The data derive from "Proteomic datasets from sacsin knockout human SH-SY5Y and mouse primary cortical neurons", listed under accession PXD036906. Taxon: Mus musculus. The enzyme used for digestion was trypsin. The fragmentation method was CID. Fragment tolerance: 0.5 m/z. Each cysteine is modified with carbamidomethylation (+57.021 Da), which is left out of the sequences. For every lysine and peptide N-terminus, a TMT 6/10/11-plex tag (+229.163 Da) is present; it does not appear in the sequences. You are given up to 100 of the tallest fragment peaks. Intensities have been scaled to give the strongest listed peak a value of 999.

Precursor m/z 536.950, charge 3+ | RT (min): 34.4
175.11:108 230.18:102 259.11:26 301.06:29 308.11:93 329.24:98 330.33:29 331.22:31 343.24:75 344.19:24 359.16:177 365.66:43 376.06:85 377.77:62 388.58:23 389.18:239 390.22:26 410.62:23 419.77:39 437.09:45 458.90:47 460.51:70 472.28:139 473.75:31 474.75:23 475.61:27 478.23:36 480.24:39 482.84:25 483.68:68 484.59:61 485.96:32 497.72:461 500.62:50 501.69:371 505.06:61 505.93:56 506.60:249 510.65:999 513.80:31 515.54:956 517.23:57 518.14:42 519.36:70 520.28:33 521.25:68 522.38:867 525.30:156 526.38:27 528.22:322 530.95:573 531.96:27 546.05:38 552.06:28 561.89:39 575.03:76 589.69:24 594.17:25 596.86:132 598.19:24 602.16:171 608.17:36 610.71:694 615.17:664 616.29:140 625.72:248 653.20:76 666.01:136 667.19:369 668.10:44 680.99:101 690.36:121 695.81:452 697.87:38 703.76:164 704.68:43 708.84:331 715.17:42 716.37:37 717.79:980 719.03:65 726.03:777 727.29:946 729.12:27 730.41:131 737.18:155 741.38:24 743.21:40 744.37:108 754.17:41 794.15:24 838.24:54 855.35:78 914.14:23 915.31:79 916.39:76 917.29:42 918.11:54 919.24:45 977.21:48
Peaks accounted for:
m/z 175.11: y1
m/z 389.18: y3
m/z 615.17: y5
m/z 308.11: y5++
m/z 472.28: y8++
m/z 625.72: y10++
m/z 359.16: b1
m/z 666.01: b3
m/z 737.18: b4
m/z 838.24: b5
m/z 497.72: b6++
m/z 610.71: b8++
m/z 667.19: b9++
m/z 717.79: b10++
m/z 708.84: b10-H2O++
m/z 478.23: a2
m/z 530.95: prec-H2O+++
m/z 390.22: y3 13C
m/z 616.29: y5 13C
Leading candidate: EFCATRPELTR
Est. probability: 99%
Modifications: only the fixed ones; Intensity explained: 36%; Backbone bonds with an ion: 8 of 10; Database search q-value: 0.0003; From protein: G protein-coupled receptor kinase 6 (Grk6, O70293); Location: 69-79; Observed mass: 1607.828 Da; Order not fixed by the main ion series: F2-C3, P7-E8